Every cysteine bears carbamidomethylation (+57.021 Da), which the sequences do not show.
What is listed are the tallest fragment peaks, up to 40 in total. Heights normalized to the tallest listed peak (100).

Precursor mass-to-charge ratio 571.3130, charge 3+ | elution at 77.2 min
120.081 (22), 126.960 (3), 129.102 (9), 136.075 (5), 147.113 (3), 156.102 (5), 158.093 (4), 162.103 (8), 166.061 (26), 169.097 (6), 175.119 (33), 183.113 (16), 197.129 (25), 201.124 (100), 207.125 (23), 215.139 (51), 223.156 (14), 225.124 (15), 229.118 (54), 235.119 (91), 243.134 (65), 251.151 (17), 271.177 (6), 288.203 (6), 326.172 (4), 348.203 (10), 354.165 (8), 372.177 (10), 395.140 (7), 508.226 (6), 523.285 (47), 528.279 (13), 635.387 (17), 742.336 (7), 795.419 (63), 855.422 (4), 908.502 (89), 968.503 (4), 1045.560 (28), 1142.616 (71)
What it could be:
1) VELEVPHLCSFILR: 0.99
Calculated monoisotopic mass: 1710.9127 Da
Mass error: +2.6 ppm
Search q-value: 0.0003
Residues the ladder does not order: V1-E2, L3-V5, S10-I12
Assigned peaks: 120.081 Imm-F, 158.093 y1-17, 175.119 y1, 197.129 internal VP, 201.124 a2, 207.125 internal PH-28, 215.139 internal EL-28, 223.156 internal HL-28, 225.124 internal EL-18, 229.118 b2, 235.119 internal PH, 243.134 internal EL, 251.151 internal HL, 271.177 y2-17, 288.203 y2, 326.172 internal EVP, 348.203 internal PHL, 354.165 internal ELE-18, 372.177 internal ELE, 395.140 internal CSF, 508.226 internal LCSF, 523.285 y8^2+, 635.387 y5, 742.336 internal PHLCSF, 795.419 y6, 908.502 y7, 1045.560 y8, 1142.616 y9

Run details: Protein digestion was performed with trypsin. The measurements used Q Exactive as the mass spectrometer and HCD for fragmentation.